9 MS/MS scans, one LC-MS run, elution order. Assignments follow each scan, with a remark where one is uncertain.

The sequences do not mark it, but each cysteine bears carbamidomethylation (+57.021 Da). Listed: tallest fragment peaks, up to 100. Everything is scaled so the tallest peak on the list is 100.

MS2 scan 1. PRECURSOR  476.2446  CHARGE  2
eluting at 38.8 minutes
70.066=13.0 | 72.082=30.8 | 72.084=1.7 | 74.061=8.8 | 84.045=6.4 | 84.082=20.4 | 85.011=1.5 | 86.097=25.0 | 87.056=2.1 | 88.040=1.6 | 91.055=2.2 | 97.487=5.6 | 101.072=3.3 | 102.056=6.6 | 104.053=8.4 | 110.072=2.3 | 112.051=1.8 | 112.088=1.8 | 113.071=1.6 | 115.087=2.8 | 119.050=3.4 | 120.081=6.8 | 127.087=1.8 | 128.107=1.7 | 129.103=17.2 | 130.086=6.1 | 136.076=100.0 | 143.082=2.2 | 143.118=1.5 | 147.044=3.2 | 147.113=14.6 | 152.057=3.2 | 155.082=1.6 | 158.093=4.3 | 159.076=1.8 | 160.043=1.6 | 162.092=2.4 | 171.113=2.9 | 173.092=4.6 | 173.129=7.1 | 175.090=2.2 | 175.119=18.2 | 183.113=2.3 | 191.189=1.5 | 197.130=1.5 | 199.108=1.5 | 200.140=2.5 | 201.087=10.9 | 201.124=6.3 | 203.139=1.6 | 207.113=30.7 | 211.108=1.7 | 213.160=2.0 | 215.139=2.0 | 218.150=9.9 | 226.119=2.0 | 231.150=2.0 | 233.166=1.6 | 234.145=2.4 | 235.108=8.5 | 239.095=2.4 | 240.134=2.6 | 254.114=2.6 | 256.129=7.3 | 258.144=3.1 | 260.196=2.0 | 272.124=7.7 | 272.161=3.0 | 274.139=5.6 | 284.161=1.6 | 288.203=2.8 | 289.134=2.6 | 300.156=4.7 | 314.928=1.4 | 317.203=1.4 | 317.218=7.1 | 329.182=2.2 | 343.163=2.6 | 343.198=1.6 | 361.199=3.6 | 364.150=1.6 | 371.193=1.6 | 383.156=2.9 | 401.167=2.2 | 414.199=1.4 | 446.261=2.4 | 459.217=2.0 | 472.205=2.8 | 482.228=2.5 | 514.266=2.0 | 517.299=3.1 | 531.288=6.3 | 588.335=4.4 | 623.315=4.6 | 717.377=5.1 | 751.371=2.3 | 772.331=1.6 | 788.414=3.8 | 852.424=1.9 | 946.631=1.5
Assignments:
y1 +K	147.113
y2 +A	218.150
y3 +V	317.218
y4 +E	446.261
y5 +A	517.299
y6 +A	588.335
y7 +E	717.377
y8 +A	788.414
b2 +YA	235.108
b3 +E	364.150
y1-H2O	129.103
y1-NH3	130.086
y2-H2O	200.140
y2-NH3	201.124
a2	207.113
internal AA-CO	115.087
internal AA	143.082
internal VA-CO	143.118
internal VA	171.113
internal AE-CO	173.092
internal AE	201.087
internal AEA-H2O	254.114
internal AEA	272.124
internal AEV	300.156
internal AEAA	343.163
internal AAEV	371.193
internal EAAE	401.167
imm(V)	72.082
imm(E-H2O)	84.045
imm(K-NH3)	84.082
imm(E)	102.056
imm(Y)	136.076
Interpretation: YAEAAEVAK
Confidence in the match: 0.99

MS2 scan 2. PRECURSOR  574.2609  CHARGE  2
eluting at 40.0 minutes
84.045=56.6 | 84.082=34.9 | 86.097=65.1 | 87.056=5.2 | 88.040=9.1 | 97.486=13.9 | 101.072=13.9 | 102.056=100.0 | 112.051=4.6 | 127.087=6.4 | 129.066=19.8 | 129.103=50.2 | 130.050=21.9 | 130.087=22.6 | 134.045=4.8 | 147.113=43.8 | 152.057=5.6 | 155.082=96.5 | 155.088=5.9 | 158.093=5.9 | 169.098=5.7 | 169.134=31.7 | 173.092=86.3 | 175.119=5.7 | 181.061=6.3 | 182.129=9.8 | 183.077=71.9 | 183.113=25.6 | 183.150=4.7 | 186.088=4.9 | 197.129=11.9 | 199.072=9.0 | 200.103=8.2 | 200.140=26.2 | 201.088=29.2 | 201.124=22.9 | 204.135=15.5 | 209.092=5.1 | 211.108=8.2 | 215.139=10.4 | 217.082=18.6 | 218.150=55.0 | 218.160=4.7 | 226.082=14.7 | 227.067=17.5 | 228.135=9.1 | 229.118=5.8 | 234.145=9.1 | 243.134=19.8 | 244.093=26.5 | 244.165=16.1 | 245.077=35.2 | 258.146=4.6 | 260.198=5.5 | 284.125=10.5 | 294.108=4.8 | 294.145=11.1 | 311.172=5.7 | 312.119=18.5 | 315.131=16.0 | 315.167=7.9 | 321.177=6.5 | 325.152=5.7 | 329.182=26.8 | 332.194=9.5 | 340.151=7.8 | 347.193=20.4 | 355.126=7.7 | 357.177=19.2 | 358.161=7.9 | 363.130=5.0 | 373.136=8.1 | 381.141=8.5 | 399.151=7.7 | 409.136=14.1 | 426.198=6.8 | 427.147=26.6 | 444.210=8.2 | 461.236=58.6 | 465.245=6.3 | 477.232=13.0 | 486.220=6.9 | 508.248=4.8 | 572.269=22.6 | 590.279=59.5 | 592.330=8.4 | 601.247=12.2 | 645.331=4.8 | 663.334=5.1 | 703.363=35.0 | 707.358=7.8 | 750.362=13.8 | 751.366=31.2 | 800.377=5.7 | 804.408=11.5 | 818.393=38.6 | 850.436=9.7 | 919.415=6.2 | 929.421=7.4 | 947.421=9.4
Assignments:
y1 +K	147.113
y2 +A	218.150
y3 +E	347.193
y4 +N	461.236
y5 +E	590.279
y6 +L	703.363
y7 +D	818.393
b2 +EA	201.088
y1-H2O	129.103
y1-NH3	130.087
y2-H2O	200.140
y2-NH3	201.124
y3-H2O	329.182
y4-NH3	444.210
y5-H2O	572.269
y7-H2O	800.377
y8-H2O	929.421
b2-H2O	183.077
b3-H2O	312.119
b4-H2O	427.147
a1	102.056
a2	173.092
internal LE-CO	215.139
internal ED-CO	217.082
internal EN-H2O	226.082
internal ED-H2O	227.067
internal DL	229.118
internal LE	243.134
internal EN	244.093
internal ED	245.077
internal NEA	315.131
internal EDL-H2O	340.151
internal ENE-H2O	355.126
internal LEN	357.177
internal EDL	358.161
internal ENE	373.136
internal LENE	486.220
imm(E-H2O)	84.045
imm(K-NH3)	84.082
imm(L/I)	86.097
imm(N)	87.056
imm(D)	88.040
Interpretation: EAEDLENEAK
Confidence in the match: 0.99

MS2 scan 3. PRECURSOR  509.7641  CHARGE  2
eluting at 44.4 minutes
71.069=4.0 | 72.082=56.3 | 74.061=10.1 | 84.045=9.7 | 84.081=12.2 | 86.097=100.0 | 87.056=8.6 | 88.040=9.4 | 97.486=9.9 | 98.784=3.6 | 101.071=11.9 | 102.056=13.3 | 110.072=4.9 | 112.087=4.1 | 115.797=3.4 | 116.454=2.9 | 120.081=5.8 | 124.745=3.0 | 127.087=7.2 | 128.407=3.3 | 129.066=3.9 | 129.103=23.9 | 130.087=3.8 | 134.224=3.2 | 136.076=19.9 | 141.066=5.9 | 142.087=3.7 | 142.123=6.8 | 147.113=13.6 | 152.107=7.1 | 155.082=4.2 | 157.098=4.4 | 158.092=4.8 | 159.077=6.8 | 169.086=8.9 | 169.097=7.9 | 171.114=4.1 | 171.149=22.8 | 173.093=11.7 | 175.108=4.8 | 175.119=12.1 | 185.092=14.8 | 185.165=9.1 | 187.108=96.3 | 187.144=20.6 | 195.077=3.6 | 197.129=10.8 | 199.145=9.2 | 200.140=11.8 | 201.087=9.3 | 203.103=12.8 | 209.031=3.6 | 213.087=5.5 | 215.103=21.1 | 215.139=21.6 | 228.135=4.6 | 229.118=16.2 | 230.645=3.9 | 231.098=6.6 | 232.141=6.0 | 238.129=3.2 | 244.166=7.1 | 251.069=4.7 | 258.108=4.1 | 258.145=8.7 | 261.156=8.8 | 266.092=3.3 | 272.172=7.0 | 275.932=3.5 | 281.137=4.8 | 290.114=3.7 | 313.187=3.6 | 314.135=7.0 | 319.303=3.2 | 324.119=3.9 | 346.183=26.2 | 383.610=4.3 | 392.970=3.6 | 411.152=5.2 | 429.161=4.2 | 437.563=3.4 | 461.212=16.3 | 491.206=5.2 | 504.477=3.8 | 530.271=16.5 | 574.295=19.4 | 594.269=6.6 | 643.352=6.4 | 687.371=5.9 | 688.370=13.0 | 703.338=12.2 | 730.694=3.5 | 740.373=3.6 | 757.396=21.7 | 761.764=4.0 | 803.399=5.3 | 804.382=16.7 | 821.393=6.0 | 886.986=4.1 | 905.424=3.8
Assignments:
y1 +R	175.119
y2 +G	232.141
y3 +N	346.183
y4 +N(deam)	461.212
y5 +L	574.295
y6 +E	703.338
y7 +T	804.382
b2 +LT	215.139
y1-NH3	158.092
b2-H2O	197.129
a2	187.144
imm(T)	74.061
imm(E-H2O)	84.045
imm(L/I)	86.097
imm(N)	87.056
imm(E)	102.056
imm(R-NH3)	112.087
Interpretation: LTTELN(deam)NGR
Confidence in the match: 0.75
Close rivals: LTTEIN(deam)NGR (confidence 0.15)
The I/L forms fit the peaks equally well.

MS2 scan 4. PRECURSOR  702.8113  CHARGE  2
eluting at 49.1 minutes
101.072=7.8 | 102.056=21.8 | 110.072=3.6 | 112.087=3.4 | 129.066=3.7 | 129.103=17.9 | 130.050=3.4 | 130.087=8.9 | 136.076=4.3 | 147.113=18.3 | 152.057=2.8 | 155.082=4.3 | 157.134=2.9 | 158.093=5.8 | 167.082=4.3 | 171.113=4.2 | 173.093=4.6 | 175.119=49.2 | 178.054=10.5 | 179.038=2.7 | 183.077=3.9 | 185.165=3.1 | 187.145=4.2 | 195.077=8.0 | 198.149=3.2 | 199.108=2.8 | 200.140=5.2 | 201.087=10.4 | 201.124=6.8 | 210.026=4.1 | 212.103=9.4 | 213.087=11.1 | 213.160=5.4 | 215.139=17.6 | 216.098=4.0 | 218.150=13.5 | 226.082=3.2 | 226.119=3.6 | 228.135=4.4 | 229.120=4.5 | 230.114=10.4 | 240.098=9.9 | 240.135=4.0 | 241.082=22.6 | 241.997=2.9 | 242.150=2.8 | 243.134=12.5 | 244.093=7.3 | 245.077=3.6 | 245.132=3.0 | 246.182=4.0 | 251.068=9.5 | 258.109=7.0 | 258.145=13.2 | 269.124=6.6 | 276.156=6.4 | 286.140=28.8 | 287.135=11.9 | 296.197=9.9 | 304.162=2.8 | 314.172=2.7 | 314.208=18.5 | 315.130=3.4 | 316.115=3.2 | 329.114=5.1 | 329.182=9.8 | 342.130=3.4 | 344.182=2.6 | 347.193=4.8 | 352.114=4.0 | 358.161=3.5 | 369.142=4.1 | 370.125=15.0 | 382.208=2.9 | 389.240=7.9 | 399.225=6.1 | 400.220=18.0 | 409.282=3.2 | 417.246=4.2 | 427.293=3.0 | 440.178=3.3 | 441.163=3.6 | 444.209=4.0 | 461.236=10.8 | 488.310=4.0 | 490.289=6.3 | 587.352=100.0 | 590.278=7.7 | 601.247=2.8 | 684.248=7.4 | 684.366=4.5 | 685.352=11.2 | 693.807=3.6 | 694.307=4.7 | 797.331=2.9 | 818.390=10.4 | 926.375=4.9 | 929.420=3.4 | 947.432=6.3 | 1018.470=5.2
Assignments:
y1 +K	147.113
y2 +A	218.150
y3 +E	347.193
y4 +N	461.236
y5 +E	590.278
y7 +DL	818.390
y8 +E	947.432
y9 +A	1018.470
b2 +QE	258.109
y1-H2O	129.103
y1-NH3	130.087
y2-H2O	200.140
y2-NH3	201.124
y3-H2O	329.182
y4-NH3	444.209
y6-H2O	685.352
y8-H2O	929.420
b2-H2O	240.098
b2-NH3	241.082
b3-H2O	369.142
b3-NH3	370.125
b4-H2O	440.178
b4-NH3	441.163
b6-H2O	684.248
b7-H2O	797.331
b8-H2O	926.375
a1	101.072
a2	230.114
prec-H2O++	693.807
internal NEA	315.130
internal AED	316.115
internal EDL	358.161
imm(E)	102.056
prec-H2O++ isotope	694.307
Interpretation: QEEAEDLENEAK
Confidence in the match: 0.99

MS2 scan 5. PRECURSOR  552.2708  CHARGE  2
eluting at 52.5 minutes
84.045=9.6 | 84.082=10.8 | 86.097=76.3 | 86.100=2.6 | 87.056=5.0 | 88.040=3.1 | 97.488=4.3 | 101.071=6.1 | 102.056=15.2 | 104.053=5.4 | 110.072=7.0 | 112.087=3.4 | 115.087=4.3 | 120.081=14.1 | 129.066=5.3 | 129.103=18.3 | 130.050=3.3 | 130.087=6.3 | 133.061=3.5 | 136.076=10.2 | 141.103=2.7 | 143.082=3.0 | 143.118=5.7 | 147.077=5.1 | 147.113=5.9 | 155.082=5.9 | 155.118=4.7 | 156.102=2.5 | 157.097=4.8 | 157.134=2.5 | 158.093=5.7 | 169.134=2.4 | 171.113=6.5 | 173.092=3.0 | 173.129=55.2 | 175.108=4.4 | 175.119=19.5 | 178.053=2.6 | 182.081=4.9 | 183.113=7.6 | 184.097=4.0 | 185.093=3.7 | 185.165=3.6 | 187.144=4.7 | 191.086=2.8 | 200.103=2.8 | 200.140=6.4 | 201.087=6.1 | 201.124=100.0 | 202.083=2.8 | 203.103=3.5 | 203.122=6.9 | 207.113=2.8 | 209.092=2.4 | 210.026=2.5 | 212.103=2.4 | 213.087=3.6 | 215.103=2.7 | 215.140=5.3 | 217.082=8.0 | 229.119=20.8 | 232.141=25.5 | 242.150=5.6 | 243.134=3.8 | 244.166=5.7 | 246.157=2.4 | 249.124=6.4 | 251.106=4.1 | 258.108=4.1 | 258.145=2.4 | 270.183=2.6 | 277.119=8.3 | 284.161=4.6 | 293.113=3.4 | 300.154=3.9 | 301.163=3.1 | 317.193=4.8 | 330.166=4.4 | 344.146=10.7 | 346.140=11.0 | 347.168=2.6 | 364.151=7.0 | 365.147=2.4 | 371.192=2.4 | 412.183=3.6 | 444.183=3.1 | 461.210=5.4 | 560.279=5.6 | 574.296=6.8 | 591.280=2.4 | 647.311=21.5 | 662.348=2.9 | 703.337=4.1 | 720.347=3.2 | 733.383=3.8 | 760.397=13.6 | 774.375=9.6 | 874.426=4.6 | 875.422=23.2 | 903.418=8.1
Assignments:
y1 +R	175.119
y2 +G	232.141
y3 +N(deam)	347.168
y4 +N	461.210
y5 +I	574.296
y6 +E	703.337
y7 +A	774.375
y8 +E	903.418
b2 +SL	201.124
b3 +E	330.166
y1-NH3	158.093
y4-NH3	444.183
b2-H2O	183.113
a2	173.129
internal EA-CO	173.092
internal EA	201.087
internal LE-CO	215.140
internal LE	243.134
imm(E-H2O)	84.045
imm(L/I)	86.097
imm(N)	87.056
imm(E)	102.056
imm(R-NH3)	112.087
Interpretation: SLEAEINN(deam)GR
Confidence in the match: 0.98

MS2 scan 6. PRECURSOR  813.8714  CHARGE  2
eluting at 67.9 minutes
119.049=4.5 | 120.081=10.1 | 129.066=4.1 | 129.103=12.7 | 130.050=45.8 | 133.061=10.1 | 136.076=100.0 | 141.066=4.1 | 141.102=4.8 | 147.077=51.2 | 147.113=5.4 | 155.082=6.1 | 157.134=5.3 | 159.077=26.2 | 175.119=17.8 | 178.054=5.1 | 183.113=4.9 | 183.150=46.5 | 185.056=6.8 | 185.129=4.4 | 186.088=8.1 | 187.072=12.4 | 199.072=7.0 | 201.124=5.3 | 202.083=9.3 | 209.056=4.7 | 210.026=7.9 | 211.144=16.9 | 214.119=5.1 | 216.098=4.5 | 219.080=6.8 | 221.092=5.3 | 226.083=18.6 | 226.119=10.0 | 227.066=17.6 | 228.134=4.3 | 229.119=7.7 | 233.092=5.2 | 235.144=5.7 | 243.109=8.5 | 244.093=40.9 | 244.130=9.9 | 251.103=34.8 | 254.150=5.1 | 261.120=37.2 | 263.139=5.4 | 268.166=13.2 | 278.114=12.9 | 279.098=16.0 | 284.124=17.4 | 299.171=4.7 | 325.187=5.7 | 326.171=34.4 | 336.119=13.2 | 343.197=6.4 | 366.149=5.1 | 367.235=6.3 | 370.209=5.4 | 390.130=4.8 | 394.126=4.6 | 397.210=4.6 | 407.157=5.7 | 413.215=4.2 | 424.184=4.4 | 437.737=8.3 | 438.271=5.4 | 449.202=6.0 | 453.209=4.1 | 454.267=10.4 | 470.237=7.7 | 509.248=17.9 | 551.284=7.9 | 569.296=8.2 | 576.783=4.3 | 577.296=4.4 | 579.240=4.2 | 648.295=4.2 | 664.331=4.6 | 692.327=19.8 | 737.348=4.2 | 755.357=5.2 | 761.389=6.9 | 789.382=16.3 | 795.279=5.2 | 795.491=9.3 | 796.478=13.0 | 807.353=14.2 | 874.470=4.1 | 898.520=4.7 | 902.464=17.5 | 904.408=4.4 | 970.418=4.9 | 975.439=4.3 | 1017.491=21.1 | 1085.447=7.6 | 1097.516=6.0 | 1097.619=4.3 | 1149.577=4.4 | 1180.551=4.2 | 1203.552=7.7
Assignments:
y1 +Q	147.077
y2 +N	261.120
y3 +Y	424.184
b2 +DA	187.072
b3 +P	284.124
b4 +I	397.210
b7 +DKD	755.357
b9 +GY	975.439
b11 +LD	1203.552
y1-H2O	129.066
y1-NH3	130.050
y2-H2O	243.109
y2-NH3	244.093
y3-NH3	407.157
b7-H2O	737.348
a2	159.077
internal PID	326.171
internal DGY	336.119
internal DGYL	449.202
internal PIDK	454.267
internal PIDKD	569.296
imm(Y)	136.076
Interpretation: DAPIDKDGYLDYNQ
Confidence in the match: 0.99

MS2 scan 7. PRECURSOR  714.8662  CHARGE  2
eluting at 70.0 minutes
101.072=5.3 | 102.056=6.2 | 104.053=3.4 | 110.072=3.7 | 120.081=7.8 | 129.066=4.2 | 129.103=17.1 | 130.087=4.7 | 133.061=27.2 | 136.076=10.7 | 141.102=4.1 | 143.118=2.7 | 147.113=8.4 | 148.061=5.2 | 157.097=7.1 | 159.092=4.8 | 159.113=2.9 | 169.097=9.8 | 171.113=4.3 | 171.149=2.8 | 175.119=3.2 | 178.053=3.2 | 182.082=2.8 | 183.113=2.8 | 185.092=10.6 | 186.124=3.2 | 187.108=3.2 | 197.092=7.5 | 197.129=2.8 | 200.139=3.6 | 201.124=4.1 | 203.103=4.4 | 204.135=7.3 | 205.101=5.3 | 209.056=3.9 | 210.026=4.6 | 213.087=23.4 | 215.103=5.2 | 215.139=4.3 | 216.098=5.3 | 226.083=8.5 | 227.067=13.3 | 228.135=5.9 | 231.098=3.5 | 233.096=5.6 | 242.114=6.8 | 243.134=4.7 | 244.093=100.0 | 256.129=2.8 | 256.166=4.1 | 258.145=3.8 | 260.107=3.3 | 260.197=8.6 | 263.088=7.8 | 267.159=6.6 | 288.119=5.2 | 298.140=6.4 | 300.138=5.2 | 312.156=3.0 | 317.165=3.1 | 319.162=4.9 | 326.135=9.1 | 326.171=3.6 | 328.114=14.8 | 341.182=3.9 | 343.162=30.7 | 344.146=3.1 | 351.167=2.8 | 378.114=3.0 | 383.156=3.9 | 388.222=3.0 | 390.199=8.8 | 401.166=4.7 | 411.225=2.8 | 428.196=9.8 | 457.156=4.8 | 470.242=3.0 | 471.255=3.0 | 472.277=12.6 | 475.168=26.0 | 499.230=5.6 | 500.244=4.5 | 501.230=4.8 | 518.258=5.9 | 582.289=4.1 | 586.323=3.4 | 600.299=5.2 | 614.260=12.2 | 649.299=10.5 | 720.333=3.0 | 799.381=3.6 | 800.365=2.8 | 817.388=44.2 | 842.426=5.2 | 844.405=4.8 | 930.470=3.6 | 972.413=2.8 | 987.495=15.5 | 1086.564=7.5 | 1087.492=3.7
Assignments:
y1 +K	147.113
y2 +G	204.135
y3 +D	319.162
y4 +A	390.199
y5 +Q	518.258
y6 +M	649.299
y7 +A	720.333
y8 +P	817.388
y9 +L	930.470
y10 +G	987.495
y11 +V	1086.564
b2 +DQ	244.093
b3 +V	343.162
y1-H2O	129.103
y1-NH3	130.087
y2-H2O	186.124
y2-NH3	187.108
y5-H2O	500.244
y5-NH3	501.230
y8-H2O	799.381
y8-NH3	800.365
b2-H2O	226.083
b2-NH3	227.067
b3-NH3	326.135
a2	216.098
internal PA-CO	141.102
internal GL-CO	143.118
internal VG	157.097
internal PA	169.097
internal GL	171.113
internal QV-CO	200.139
internal QV	228.135
internal VVG	256.166
internal MQ	260.107
internal PAM	300.138
internal PAMQ	428.196
internal PAMQAD	614.260
imm(Q)	101.072
imm(M)	104.053
Interpretation: DQVVGLPAMQADGK
Confidence in the match: 0.99

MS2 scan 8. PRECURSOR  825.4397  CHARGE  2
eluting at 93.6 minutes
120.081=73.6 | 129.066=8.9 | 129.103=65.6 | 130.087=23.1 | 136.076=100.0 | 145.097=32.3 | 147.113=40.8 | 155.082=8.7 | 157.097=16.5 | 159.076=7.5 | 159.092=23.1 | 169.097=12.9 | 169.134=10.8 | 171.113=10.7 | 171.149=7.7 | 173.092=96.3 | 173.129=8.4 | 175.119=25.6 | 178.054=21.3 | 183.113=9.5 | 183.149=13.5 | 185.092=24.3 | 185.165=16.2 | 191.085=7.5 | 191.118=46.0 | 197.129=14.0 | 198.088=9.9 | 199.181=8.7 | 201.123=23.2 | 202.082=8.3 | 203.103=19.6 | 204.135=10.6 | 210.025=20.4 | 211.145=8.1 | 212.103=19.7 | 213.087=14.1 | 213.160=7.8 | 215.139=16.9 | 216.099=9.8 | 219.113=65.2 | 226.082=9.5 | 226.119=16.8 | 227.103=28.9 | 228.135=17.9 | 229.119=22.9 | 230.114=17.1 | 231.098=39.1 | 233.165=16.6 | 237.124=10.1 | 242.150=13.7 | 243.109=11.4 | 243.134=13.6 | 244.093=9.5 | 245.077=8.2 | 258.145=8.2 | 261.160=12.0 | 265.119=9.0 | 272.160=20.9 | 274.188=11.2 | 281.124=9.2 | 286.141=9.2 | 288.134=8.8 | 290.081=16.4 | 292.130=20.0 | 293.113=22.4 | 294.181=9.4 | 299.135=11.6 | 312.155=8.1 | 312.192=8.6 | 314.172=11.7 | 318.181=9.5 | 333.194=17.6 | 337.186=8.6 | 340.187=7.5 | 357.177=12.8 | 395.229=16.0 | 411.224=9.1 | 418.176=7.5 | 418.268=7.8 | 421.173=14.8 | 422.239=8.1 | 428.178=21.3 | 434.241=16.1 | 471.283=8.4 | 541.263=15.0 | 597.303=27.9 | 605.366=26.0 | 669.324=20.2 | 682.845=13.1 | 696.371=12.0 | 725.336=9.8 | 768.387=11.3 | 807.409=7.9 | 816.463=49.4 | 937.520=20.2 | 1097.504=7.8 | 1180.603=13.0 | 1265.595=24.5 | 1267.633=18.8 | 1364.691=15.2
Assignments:
y1 +K	147.113
y2 +W	333.194
y3 +T	434.241
y4 +Y	597.303
y5 +V	696.371
y7 +LQ	937.520
y9 +NE	1180.603
y10 +S	1267.633
y11 +P	1364.691
y11++	682.845
b2 +TA	173.092
y1-H2O	129.103
y1-NH3	130.087
y6-NH3	807.409
b2-H2O	155.082
a2	145.097
internal PSN-H2O	281.124
internal PSN	299.135
internal NEL	357.177
internal PSNE	428.178
internal PSNEL	541.263
internal PSNELQ	669.324
imm(Y)	136.076
imm(W)	159.092
Interpretation: TALPSNELQVYTWK
Confidence in the match: 0.90

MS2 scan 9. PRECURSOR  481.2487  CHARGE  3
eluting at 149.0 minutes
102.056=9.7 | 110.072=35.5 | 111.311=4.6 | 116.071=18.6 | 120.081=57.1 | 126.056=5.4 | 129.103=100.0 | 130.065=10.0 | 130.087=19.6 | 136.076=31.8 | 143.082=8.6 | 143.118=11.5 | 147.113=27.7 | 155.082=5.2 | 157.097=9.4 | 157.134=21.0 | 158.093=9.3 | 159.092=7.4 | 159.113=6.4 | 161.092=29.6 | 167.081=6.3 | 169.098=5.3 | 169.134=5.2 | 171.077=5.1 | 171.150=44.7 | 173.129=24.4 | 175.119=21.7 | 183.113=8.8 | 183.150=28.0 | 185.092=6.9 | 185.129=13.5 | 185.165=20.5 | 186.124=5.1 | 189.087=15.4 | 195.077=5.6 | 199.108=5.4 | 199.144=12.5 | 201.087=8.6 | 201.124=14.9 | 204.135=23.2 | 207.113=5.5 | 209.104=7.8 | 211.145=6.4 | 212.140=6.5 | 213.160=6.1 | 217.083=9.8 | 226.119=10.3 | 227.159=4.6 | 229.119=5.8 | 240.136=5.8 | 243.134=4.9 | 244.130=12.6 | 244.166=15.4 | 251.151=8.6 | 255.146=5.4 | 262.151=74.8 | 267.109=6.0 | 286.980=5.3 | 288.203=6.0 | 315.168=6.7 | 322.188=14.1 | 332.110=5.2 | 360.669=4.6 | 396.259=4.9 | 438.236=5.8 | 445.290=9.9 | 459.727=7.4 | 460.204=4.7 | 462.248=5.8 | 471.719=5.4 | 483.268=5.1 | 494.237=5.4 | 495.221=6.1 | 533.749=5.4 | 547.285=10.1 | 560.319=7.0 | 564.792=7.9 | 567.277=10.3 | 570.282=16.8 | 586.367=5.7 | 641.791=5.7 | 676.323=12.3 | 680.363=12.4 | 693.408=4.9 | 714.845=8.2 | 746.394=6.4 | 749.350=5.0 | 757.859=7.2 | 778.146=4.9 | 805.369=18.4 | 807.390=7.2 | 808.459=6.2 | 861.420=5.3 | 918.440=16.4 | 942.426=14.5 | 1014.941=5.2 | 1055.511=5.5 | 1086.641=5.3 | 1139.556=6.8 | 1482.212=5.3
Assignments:
y1 +K	147.113
y2 +G	204.135
y4 +SF	438.236
y5 +E	567.277
y6 +I	680.363
y7 +K	808.459
y8++ +D	462.248
y10 +SE	1139.556
y10++	570.282
b2 +TS	189.087
y1-H2O	129.103
y1-NH3	130.087
y2-H2O	186.124
b2-H2O	171.077
a2	161.092
imm(E)	102.056
imm(F)	120.081
Interpretation: TSISEDKIESFGK via the M+1 peak
Confidence in the match: 0.99

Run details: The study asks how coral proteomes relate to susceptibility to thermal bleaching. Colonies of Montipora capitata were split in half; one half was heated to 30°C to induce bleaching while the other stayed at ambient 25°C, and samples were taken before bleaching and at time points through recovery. Sample conditions: organism: Montipora capitata; material: coral tissue and skeletal matrix. The digest was prepared with trypsin. Data were collected with HCD fragmentation on Q Exactive.